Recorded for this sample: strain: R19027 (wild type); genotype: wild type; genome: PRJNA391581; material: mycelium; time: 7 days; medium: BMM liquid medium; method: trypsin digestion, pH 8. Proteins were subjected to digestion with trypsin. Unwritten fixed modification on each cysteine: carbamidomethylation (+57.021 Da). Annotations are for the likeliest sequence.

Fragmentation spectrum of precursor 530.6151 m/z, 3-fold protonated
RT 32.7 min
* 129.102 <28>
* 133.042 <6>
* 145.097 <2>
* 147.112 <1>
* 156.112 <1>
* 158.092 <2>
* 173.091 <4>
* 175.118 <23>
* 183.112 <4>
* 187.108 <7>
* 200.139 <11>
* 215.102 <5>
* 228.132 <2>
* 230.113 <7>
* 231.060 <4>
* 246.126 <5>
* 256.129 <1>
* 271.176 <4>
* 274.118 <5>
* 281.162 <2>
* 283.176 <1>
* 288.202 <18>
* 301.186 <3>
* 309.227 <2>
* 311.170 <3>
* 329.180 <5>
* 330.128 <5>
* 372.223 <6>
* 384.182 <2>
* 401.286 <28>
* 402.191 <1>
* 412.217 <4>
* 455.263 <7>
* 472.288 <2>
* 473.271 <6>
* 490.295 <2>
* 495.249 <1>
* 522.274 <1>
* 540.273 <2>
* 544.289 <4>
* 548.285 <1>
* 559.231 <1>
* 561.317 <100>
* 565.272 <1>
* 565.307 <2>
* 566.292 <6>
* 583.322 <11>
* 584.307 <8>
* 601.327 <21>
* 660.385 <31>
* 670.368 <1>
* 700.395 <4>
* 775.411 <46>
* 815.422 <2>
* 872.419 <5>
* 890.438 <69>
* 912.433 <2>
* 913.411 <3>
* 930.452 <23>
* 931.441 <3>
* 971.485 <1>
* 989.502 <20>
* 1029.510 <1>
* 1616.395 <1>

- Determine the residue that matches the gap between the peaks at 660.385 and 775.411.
  The gap comes to 115.026. The residue that fits is aspartate (D), residue mass 115.027.

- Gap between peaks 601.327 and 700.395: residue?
  The two peaks differ by 99.068; this matches valine (V), residue mass 99.068.

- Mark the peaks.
  m/z 175.118: y1 +R
m/z 288.202: y2 +I
m/z 401.286: y3 +L
m/z 561.317: y4 +C
m/z 281.162: y4^2
m/z 660.385: y5 +V
m/z 775.411: y6 +D
m/z 890.438: y7 +D
m/z 989.502: y8 +V
m/z 200.139: b2 +AK
m/z 301.186: b3 +T
m/z 372.223: b4 +A
m/z 473.271: b5 +T
m/z 601.327: b6 +Q
m/z 700.395: b7 +V
m/z 815.422: b8 +D
m/z 930.452: b9 +D
m/z 1029.510: b10 +V
m/z 158.092: y1-NH3
m/z 271.176: y2-NH3
m/z 544.289: y4-NH3
m/z 872.419: y7-H2O
m/z 183.112: b2-NH3
m/z 283.176: b3-H2O
m/z 455.263: b5-H2O
m/z 228.132: b5-H2O^2
m/z 583.322: b6-H2O
m/z 584.307: b6-NH3
m/z 912.433: b9-H2O
m/z 145.097: int TA-CO
m/z 173.091: int TA
m/z 187.108: int VD-CO
m/z 215.102: int VD
m/z 230.113: int TQ
m/z 231.060: int DD
m/z 311.170: int TQV-H2O
m/z 329.180: int TQV
m/z 330.128: int VDD
m/z 133.042: immonium C(cam)

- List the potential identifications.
  AKTATQVDDVCLIR
Est. probability: 98%

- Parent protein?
  Coatomer subunit beta (SMACR_07343, A0A8S8ZH61), residues 672 to 685.

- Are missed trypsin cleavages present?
  The peptide has 1, after K2.

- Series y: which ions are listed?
  y1, y2, y3, y4, y5, y6, y7 and y8.

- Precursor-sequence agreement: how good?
  The calculated m/z equals 530.6154; accordingly, the error equals -0.5 ppm.